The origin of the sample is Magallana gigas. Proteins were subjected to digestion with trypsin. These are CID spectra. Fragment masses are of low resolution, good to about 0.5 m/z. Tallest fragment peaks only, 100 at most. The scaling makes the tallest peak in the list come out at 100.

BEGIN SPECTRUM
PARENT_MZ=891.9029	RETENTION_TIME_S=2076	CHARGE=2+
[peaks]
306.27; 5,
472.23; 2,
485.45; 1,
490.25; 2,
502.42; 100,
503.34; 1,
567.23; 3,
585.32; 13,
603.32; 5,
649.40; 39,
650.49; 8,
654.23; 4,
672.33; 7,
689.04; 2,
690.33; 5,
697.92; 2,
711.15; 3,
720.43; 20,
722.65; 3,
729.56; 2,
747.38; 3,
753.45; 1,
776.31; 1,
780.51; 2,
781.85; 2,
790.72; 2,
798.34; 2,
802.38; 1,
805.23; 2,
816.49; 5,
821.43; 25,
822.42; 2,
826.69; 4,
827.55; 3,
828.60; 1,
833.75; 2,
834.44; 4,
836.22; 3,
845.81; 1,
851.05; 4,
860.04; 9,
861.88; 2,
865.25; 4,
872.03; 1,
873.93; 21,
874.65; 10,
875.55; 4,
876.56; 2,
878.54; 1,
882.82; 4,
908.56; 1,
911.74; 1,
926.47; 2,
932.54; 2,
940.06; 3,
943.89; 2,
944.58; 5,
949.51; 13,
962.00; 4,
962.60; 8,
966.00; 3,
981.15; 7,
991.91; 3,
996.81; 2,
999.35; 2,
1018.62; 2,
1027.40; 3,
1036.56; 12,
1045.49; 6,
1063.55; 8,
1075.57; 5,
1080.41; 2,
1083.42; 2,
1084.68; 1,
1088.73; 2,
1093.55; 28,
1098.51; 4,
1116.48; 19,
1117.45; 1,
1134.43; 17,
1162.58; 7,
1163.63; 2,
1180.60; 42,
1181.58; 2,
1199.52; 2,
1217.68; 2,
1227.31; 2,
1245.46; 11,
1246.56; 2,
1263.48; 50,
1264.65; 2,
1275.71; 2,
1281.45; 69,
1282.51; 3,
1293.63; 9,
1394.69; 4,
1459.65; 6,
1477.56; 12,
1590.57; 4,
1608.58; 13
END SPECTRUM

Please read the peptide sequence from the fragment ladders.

The 2+ precursor at m/z 891.9029 corresponds to a neutral mass of 1781.791 Da.

y fragments, read from the C-terminus, starting with one water and one proton (19.018):
y2 306.27: +287.25 = maybe M + R, or T + W; order not shown
y4 502.42: +196.15 = maybe P + V; order not shown
y5 649.40: +146.98 = a gap consistent with F, or M(+15.99)
y6 720.43: +71.03 = A
y7 821.43: +101.00 = T
y8 949.51: +128.08 = K/Q
y9 1036.56: +87.05 = S
y10 1093.55: +56.99 = G
y11 1180.60: +87.05 = S
y12 1293.63: +113.03 = L/I
y13 1394.69: +101.06 = T
Remaining mass between the last y ion and MH+: 388.11 = residues left unassigned

In the b series, reading runs from the N-terminus and begins at a proton (1.007):
b ion 603.32: +602.31 = residues left unassigned
b ion 690.33: +87.01 = S
b ion 747.38: +57.05 = G
b ion 834.44: +87.06 = S
b ion 1063.55: +229.11 = maybe D + N, or K/Q + T; order not shown
b ion 1134.43: +70.88 = A
b ion 1281.45: +147.02 = a gap consistent with F, or M(+15.99)
b ion 1477.56: +196.11 = maybe P + V; order not shown
b ion 1608.58: +131.02 = M
The whole peptide (MH+ - H2O) lies 156.21 above the last b ion, matching R

What the steps support is <388.11>TLSGS(K/Q)TA<147.02><196.11>MR; they leave the rest open. Any L could be I.

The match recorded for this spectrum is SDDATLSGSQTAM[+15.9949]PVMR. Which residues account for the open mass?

The gap of 388.11 is SDDA, calculated 388.123.
The gap of 147.02 is M[+15.9949], calculated 147.035.
The gap of 196.11 is PV, calculated 196.121.
The peptide's calculated mass is 1781.792 Da.

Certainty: secure
Marked peaks: y4 502.42 | b13 1281.45 | b13-H2O 1263.48 | y11 1180.60 | y5 649.40 | y10 1093.55 | y7 821.43 | y6 720.43 | b12-H2O 1116.48 | b12 1134.43 | b16 1608.58 | y8 949.51 | b6-H2O 585.32 | y9 1036.56 | b15 1477.56 | y12 1293.63 | y5 isotope 650.49 | b11 1063.55 | b7-H2O 672.33 | y11-H2O 1162.58 | b15-H2O 1459.65 | b11-H2O 1045.49 | b6 603.32 | b10-H2O 944.58 | b9-H2O 816.49 | b7 690.33 | y2 306.27 | y10-H2O 1075.57 | b9 834.44 | y13 1394.69 | b13 isotope 1282.51 | b8 747.38 | y13++ 697.92 | y11 isotope 1181.58 | y8-NH3 932.54 | y7 isotope 822.42 | y4 isotope 503.34